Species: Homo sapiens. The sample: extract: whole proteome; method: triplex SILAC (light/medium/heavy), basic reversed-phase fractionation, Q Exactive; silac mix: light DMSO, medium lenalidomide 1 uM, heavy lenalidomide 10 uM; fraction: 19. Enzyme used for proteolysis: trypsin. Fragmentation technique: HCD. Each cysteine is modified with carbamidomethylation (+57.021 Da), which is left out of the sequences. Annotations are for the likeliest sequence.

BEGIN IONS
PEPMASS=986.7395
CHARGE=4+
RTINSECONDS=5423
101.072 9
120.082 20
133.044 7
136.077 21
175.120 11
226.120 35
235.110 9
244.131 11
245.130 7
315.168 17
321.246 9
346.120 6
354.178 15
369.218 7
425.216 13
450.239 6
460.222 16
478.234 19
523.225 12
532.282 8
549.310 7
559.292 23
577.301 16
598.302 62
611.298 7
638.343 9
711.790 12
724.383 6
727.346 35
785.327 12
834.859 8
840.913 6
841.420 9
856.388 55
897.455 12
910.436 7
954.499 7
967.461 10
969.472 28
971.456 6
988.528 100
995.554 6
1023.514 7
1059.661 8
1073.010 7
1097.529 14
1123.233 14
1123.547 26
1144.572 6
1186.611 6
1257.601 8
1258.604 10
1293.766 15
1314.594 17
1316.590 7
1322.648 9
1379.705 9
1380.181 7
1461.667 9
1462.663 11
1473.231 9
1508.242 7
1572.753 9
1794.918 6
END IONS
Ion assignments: y1 +R (175.120), y4 +PYY (598.302), y5 +E (727.346), y6 +E (856.388), y7 +L (969.472), y8 +Q (1097.529), y10 +GC (1314.594), y11 +F (1461.667), y20(2+) (1258.604), b3 +GSV (244.131), b4 +A (315.168), b5 +Y (478.234), b6 +V (577.301), b3-H2O (226.120), b5-H2O (460.222), b6-H2O (559.292), a5 (450.239), a6 (549.310), int AY (235.110), int GCQ (346.120), int PQQ (354.178), int PQQA (425.216), int PQQAW (611.298), int PQQAWI (724.383), Q immonium (101.072), F immonium (120.082), C(cam) immonium (133.044), Y immonium (136.077), y11 iso1 (1462.663)
Best match: GSVAYVPQQAWIQNDSLRENILFGCQLEEPYYR
P(correct): 90%
Elemental formula: C177H263N47O54S
Precursor mass error: +7.3 ppm
Taxon: Homo sapiens
Measured neutral mass: 3942.929 Da
Residues whose order the peaks leave open: G1-V3, P7-Q13, N14-L22, G24-C25, P30-Y32